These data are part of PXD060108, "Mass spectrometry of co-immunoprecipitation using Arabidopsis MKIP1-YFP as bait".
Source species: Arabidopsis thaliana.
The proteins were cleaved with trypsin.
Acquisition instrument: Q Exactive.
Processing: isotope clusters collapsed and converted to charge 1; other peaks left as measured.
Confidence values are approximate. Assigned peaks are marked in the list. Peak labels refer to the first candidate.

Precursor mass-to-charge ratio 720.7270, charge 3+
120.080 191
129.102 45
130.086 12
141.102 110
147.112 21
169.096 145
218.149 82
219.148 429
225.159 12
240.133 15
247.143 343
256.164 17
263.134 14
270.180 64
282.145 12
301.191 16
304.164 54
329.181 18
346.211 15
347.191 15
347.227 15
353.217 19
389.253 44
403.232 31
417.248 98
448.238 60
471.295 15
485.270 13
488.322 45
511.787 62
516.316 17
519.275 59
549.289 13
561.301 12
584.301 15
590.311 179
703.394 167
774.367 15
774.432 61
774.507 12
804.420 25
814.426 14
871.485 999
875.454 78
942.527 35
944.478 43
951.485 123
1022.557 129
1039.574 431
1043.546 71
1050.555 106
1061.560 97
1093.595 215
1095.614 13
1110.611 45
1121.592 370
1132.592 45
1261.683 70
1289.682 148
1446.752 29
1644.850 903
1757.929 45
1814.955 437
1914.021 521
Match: unidentified
Measured neutral mass: 2159.159 Da